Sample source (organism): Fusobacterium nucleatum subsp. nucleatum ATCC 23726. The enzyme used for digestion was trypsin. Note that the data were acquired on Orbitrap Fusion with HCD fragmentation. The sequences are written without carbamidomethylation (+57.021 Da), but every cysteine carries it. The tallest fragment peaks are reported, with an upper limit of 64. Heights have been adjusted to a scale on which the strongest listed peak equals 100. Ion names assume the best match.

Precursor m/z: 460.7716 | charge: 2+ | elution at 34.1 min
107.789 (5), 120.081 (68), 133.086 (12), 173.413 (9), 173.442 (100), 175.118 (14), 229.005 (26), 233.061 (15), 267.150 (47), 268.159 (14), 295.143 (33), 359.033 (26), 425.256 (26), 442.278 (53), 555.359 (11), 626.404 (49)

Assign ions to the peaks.
175.118	y1 +R
442.278	y4 +PGL
555.359	y5 +I
295.143	b2 +FF
267.150	a2
120.081	imm F

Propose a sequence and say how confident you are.
* FFAIPGLR, probability 0.99

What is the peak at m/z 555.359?
m/z 555.359 = y5; the last 5 residues (IPGLR), charge 1+.